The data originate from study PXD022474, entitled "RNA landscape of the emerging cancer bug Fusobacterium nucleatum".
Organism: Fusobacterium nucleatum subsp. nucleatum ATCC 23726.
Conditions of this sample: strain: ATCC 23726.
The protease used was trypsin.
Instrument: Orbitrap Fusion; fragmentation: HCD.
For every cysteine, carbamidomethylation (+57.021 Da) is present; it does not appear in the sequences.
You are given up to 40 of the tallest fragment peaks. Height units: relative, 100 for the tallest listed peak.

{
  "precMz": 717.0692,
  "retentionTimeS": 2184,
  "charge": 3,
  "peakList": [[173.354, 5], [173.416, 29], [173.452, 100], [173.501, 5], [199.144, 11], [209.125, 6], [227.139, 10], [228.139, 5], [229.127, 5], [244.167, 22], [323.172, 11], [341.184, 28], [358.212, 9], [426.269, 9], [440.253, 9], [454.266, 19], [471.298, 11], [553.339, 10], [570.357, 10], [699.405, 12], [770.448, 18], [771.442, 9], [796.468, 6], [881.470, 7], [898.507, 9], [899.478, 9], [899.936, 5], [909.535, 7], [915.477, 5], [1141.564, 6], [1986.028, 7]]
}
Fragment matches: 244.167 (y2) | 358.212 (y3) | 471.298 (y4) | 570.357 (y5) | 699.405 (y6) | 770.448 (y7) | 898.507 (y8) | 1141.564 (y10) | 227.139 (b2) | 341.184 (b3) | 454.266 (b4) | 553.339 (b5) | 796.468 (b7) | 909.535 (b8) | 881.470 (y8-17) | 209.125 (b2-18) | 323.172 (b3-18) | 1986.028 (b18-17) | 199.144 (a2)
Candidates:
1. (+26.02)-ISNIVKDLVNEQAEVLNPK - high
Mods: an acetaldehyde adduct on the N-terminus | Calculated monoisotopic mass: 2148.1790 Da | Mass error: +3.1 ppm | Intensity explained: 53% | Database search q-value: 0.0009 | Taxon: Fusobacterium nucleatum | Residues the ladder does not order: I1-S2, K6-D7, N10-E11, P18-K19